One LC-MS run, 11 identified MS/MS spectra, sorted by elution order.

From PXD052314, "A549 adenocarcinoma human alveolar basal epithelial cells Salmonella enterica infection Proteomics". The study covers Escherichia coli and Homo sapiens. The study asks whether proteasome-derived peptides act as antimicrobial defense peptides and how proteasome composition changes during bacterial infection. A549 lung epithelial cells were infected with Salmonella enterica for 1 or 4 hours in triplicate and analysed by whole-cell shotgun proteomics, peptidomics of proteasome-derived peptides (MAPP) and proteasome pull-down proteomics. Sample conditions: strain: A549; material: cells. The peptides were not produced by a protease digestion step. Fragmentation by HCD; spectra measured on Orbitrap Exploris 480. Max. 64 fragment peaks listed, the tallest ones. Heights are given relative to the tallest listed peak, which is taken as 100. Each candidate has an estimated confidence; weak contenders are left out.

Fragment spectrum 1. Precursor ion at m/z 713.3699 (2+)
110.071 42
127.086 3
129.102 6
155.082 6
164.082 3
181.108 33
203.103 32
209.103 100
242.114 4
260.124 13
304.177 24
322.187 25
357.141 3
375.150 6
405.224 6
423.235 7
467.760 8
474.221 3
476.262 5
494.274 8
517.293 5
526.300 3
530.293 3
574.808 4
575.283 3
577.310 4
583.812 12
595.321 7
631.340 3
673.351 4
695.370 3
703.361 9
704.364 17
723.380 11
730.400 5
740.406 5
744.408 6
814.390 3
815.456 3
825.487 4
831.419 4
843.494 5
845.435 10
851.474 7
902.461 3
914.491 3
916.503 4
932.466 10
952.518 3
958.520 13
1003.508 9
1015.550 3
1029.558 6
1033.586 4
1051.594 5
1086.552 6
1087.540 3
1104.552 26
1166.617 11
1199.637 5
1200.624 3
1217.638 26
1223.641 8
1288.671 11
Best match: HAITATQKTVDGPS - 99%
Fragment assignments: y2 (203.103) | y3 (260.124) | y4 (375.150) | y5 (474.221) | y7 (703.361) | y8 (831.419) | y9 (932.466) | y10 (1003.508) | y11 (1104.552) | y12 (1217.638) | y13 (1288.671) | b2 (209.103) | b3 (322.187) | b4 (423.235) | b5 (494.274) | b6 (595.321) | b7 (723.380) | b8 (851.474) | b9 (952.518) | b10 (1051.594) | b10^2 (526.300) | b11 (1166.617) | b11^2 (583.812) | b12 (1223.641) | y3-H2O (242.114) | y4-H2O (357.141) | y8-NH3 (814.390) | y11-H2O (1086.552) | y11-NH3 (1087.540) | y12-H2O (1199.637) | y12-NH3 (1200.624) | b3-H2O (304.177) | b4-H2O (405.224) | b5-H2O (476.262) | b6-H2O (577.310) | b9-H2O^2 (467.760) | b10-H2O (1033.586) | b10-H2O^2 (517.293) | b11-H2O^2 (574.808) | a2 (181.108) | precursor-H2O^2 (704.364) | internal-GP-CO (127.086) | internal-GP (155.082) | Imm-H (110.071)

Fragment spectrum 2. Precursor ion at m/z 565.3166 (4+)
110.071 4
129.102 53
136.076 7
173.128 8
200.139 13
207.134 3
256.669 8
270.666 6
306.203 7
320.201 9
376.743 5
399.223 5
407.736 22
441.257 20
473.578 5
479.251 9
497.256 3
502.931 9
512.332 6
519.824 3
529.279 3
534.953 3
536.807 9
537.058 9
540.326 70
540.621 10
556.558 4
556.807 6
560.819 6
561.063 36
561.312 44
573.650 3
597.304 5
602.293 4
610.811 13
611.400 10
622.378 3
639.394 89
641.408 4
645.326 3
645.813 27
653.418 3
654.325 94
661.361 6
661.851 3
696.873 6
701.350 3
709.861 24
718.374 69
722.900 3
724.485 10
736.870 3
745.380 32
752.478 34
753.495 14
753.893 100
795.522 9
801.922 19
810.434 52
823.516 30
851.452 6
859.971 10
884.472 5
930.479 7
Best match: QRGVVVLAKSYNEQRIRQN - 99%
Fragment assignments: y6^2 (407.736) | y8^2 (529.279) | y9^2 (610.811) | y10^2 (654.325) | y11^2 (718.374) | y11^3 (479.251) | y12^2 (753.893) | y12^3 (502.931) | y13^2 (810.434) | y13^3 (540.621) | y14^2 (859.971) | y14^3 (573.650) | b4 (441.257) | b5 (540.326) | b5^2 (270.666) | b6 (639.394) | b6^2 (320.201) | b7 (752.478) | b7^2 (376.743) | b8 (823.516) | b10^2 (519.824) | b13^2 (722.900) | y6-NH3^2 (399.223) | y9-NH3^2 (602.293) | y10-H2O^2 (645.326) | y10-NH3^2 (645.813) | y11-NH3^2 (709.861) | y12-NH3^2 (745.380) | y13-NH3^2 (801.922) | y14-NH3^2 (851.452) | a5 (512.332) | a6 (611.400) | a7 (724.485) | a8 (795.522) | precursor-H2O^4 (560.819) | precursor-NH3^4 (561.063) | internal-AK (200.139) | Imm-Y (136.076) | precursor-NH3^4 isotope (561.312)

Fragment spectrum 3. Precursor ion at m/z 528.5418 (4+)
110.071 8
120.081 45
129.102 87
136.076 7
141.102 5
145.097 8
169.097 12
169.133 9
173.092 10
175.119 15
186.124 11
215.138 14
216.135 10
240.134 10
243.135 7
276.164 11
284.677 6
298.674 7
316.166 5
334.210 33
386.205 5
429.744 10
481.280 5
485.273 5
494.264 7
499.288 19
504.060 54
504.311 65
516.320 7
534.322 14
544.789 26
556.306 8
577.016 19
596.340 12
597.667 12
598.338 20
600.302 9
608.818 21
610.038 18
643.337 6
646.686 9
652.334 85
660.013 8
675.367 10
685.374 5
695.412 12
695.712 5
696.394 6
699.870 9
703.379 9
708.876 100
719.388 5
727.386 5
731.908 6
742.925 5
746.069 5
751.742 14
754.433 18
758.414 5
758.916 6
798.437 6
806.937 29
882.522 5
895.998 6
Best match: LEKQPVLSQTEARDLVER - 99%
Fragment assignments: y1 (175.119) | y4 (516.320) | y7^2 (429.744) | y8^2 (494.264) | y9^2 (544.789) | y10^2 (608.818) | y11^2 (652.334) | y12^2 (708.876) | y13^2 (758.414) | y14^2 (806.937) | b2 (243.135) | b4 (499.288) | b5 (596.340) | b5^2 (298.674) | b6 (695.412) | y3-NH3 (386.205) | y10-NH3^2 (600.302) | y12-H2O^2 (699.870) | b4-H2O (481.280) | b13-H2O^2 (731.908) | a2 (215.138) | y13^2 isotope (758.916)
Likely interfering peptide: ATSKPAFFAEKLHQAMKGVGTRHK (5+, m/z 528.89): b2 (173.092) | b5 (485.273) | b6 (556.306) | y5 (598.338) | b7 (703.379) | y7 (754.433) | y8 (882.522)

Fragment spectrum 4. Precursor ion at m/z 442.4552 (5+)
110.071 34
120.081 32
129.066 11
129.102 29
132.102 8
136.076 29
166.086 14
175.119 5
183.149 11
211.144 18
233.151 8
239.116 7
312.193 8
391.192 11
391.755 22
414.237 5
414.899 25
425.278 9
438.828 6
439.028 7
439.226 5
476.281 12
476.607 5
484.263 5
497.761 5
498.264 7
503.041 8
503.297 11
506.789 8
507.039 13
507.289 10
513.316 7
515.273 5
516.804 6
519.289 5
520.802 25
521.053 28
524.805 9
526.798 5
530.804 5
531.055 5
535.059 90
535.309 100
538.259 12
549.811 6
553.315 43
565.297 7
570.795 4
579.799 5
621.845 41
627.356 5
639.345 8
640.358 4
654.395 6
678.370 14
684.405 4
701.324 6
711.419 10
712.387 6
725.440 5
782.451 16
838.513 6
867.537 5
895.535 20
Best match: AGALRAIEALHGHELRPGRAL - 90%
Fragment assignments: y1 (132.102) | y5 (513.316) | y7^2 (391.755) | y9^2 (524.805) | y10^2 (553.315) | y11^2 (621.845) | y11^3 (414.899) | y14^3 (519.289) | b2 (129.066) | b8 (782.451) | b13-H2O^2 (640.358) | Imm-H (110.071)

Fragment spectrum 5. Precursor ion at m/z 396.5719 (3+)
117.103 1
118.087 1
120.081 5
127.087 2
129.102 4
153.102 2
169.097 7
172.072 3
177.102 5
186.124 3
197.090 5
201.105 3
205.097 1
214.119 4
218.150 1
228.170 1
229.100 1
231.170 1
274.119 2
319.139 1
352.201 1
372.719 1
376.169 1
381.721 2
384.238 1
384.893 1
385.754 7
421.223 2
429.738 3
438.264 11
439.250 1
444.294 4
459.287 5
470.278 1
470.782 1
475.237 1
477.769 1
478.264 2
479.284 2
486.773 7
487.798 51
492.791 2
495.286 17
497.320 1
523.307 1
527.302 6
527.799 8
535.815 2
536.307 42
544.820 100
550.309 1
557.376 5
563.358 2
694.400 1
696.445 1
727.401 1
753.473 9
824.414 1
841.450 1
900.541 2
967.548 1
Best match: VNGFGRIGRLV - 99%
Fragment assignments: y1 (118.087) | y2 (231.170) | y4 (444.294) | y5 (557.376) | y7^2 (385.754) | y8^2 (459.287) | y9^2 (487.798) | y10^2 (544.820) | b2 (214.119) | b10^2 (535.815) | y7-NH3 (753.473) | y8-NH3 (900.541) | y9-NH3^2 (479.284) | y10-NH3^2 (536.307) | b2-NH3 (197.090) | b10-NH3^2 (527.302) | a2 (186.124) | internal-NG (172.072) | internal-GF-CO (177.102) | internal-GF (205.097) | internal-NGF (319.139) | internal-GRIG (384.238) | Imm-F (120.081) | b10-NH3^2 isotope (527.799)

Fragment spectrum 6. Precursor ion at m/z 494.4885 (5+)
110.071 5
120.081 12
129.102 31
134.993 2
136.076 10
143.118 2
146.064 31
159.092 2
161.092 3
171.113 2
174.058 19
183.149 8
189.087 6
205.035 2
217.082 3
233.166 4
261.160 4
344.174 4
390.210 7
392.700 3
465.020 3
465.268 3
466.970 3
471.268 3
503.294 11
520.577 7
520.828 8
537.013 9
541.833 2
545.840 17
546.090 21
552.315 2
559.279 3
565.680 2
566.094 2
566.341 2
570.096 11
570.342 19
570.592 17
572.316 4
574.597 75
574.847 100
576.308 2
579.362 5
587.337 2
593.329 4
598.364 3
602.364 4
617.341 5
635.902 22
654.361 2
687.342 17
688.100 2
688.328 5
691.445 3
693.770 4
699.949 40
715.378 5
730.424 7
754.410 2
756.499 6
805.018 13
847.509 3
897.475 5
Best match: [Acetyl]-MDTSRVQPIKLARVTKVLGRTG - 90%
Fragment assignments: y4 (390.210) | y5 (503.294) | y6 (602.364) | y11^2 (579.362) | y12^2 (635.902) | y13^2 (699.949) | y13^3 (466.970) | y14^2 (756.499) | y15^2 (805.018) | y15^3 (537.013) | y19^3 (693.770) | b1 (174.058) | a1 (146.064) | internal-SRVQ (471.268)

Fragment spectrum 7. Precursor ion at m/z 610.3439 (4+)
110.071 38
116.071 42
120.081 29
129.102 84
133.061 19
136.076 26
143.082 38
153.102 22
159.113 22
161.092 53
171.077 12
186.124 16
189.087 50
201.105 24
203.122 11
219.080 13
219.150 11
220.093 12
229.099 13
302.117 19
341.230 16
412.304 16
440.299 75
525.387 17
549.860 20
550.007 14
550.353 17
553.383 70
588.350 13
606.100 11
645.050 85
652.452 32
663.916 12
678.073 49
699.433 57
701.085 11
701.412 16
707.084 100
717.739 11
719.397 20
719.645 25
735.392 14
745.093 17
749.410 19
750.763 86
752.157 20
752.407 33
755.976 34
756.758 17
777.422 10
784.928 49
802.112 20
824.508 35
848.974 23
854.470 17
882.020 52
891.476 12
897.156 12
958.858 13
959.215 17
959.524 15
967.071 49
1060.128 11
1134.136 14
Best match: STMSVGIDHLALDEIKKRGIRV - 90%
Fragment assignments: y9^2 (549.860) | y11^2 (663.916) | y12^2 (699.433) | y13^2 (755.976) | y14^2 (824.508) | y14^3 (550.007) | y15^2 (882.020) | y15^3 (588.350) | y17^2 (967.071) | y17^3 (645.050) | y18^3 (678.073) | y19^2 (1060.128) | y19^3 (707.084) | y20^3 (750.763) | b2 (189.087) | b2-H2O (171.077) | b3-H2O (302.117) | a2 (161.092) | internal-MS (219.080) | Imm-H (110.071)

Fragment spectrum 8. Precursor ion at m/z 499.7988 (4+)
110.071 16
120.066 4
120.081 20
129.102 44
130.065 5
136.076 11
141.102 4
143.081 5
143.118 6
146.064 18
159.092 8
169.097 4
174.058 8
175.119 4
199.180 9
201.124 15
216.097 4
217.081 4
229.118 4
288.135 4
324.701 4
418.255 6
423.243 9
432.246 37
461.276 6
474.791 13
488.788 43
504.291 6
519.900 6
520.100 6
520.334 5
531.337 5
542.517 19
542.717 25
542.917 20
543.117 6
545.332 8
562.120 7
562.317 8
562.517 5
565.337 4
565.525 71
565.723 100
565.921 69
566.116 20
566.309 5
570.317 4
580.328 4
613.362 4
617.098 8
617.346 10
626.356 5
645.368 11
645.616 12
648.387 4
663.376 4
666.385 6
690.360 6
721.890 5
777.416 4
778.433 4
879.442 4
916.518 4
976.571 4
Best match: RLIHQTNLILQTFKTVA - 90%
Fragment assignments: y5 (565.337) | y6 (666.385) | b4 (520.334) | b5 (648.387) | b5^2 (324.701) | b7^2 (432.246) | b8 (976.571) | b8^2 (488.788) | b9^2 (545.332) | y4-NH3^2 (201.124) | y7-NH3 (777.416) | b7-H2O^2 (423.243) | Imm-H (110.071) | Imm-F (120.081)

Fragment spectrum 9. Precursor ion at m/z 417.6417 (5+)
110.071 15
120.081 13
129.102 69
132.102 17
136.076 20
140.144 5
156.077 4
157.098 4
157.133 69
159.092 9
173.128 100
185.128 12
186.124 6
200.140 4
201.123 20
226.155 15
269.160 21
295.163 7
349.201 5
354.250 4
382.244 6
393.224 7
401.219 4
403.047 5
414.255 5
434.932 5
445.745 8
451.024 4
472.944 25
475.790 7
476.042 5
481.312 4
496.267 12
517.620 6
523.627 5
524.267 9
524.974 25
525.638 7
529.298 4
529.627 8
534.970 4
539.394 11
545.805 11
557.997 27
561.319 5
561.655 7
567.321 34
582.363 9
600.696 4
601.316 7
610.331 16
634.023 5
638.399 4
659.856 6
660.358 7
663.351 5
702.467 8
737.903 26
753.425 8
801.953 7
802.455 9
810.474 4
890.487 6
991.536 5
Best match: AISLPKGVVEVTHDLQKHL - 99%
Fragment assignments: y1 (132.102) | y2 (269.160) | y5 (638.399) | y6 (753.425) | y7 (890.487) | y7^2 (445.745) | y8 (991.536) | y8^2 (496.267) | y9^2 (545.805) | y10^2 (610.331) | y11^2 (659.856) | y13^2 (737.903) | y14^2 (801.953) | y14^3 (534.970) | y15^3 (567.321) | y17^3 (634.023) | b2 (185.128) | y10-H2O^2 (601.316) | a2 (157.133) | internal-PKGV (382.244) | internal-PKGVV (481.312) | Imm-H (110.071) | y11^2 isotope (660.358) | y14^2 isotope (802.455)

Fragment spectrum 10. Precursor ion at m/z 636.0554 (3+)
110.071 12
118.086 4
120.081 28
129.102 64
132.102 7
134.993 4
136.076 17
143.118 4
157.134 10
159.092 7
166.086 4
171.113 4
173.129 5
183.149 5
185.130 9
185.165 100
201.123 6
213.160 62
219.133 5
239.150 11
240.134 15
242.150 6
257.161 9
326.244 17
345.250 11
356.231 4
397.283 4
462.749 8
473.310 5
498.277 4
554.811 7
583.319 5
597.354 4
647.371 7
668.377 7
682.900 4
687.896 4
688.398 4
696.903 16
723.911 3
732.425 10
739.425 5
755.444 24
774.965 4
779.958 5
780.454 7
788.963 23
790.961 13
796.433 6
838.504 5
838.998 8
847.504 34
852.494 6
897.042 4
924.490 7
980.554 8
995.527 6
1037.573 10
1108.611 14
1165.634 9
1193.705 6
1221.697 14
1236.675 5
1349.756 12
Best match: LVLAPTRELAQQIQKVV - 90%
Fragment assignments: y1 (118.086) | y3 (345.250) | y3^2 (173.129) | y4 (473.310) | y13^2 (755.444) | y14^2 (790.961) | y15^2 (847.504) | y16^2 (897.042) | b2 (213.160) | b3 (326.244) | b4 (397.283) | y15-H2O^2 (838.504) | y15-NH3^2 (838.998) | a2 (185.165) | internal-QKV (356.231) | internal-PTRELA (668.377)

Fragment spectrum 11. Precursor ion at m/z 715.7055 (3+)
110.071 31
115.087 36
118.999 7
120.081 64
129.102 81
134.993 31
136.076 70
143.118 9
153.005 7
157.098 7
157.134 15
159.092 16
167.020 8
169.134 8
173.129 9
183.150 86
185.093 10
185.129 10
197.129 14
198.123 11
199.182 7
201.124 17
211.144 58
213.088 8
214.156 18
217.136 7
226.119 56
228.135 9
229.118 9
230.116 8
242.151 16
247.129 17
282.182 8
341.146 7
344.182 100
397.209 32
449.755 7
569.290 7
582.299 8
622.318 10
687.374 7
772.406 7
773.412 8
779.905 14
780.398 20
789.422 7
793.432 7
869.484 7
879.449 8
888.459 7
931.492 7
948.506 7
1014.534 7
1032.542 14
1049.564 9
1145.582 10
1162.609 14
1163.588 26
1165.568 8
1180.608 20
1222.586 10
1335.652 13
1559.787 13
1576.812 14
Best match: QLLDEVLHTMPIADPQPLD - 90%
Fragment assignments: y2 (247.129) | y3 (344.182) | y5 (569.290) | b2 (242.151) | b8 (948.506) | b9 (1049.564) | b10 (1180.608) | b14 (1576.812) | y2-H2O (229.118) | b8-NH3 (931.492) | b9-NH3 (1032.542) | b10-H2O (1162.609) | b10-NH3 (1163.588) | b10-NH3^2 (582.299) | b14-NH3 (1559.787) | b14-H2O^2 (779.905) | b14-NH3^2 (780.398) | a2 (214.156) | internal-PIA (282.182) | internal-DPQ (341.146) | internal-PIAD (397.209) | internal-PIADPQ (622.318) | Imm-H (110.071)